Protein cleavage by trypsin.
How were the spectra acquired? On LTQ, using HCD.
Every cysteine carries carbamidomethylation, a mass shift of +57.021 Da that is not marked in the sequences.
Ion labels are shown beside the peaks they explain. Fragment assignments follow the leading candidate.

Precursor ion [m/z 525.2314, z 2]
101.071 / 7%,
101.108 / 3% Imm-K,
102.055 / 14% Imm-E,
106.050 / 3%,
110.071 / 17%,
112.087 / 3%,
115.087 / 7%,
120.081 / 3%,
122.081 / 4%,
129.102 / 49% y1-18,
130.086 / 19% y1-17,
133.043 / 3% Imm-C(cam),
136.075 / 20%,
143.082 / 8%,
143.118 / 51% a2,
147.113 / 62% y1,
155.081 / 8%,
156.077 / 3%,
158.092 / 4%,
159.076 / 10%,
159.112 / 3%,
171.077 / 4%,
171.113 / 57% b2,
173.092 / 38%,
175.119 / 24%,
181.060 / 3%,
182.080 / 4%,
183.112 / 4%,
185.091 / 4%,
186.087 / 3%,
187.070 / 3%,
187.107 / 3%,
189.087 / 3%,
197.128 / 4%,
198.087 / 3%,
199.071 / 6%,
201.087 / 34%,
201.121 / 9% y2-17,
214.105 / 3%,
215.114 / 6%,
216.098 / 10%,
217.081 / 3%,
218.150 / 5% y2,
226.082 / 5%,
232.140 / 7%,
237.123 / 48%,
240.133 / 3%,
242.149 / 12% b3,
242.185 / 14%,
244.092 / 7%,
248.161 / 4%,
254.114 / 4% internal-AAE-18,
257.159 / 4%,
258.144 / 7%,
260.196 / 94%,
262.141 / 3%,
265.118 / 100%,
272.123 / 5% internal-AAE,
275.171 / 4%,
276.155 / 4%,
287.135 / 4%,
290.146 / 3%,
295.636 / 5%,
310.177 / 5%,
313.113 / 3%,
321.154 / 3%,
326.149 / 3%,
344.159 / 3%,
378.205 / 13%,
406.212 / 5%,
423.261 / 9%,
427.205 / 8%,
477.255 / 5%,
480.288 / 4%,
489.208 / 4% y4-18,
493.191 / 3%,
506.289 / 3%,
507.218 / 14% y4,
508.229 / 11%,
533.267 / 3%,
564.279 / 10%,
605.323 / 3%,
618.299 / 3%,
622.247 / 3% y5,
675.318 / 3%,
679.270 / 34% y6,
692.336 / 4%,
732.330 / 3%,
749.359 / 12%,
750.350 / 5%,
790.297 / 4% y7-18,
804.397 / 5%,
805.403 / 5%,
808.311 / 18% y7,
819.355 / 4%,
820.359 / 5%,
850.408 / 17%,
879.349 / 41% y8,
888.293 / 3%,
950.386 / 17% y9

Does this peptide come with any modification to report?
Modifications to report: none.

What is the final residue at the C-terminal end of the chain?
Lysine (K)

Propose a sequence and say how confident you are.
#1 VAAEGDECAK | 99%

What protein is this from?
Diacylglycerol kinase 3 (DGK3, Q8VZG1), residues 143 to 152 (not unique: other genes encoding it, 2).

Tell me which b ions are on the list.
b2 and b3.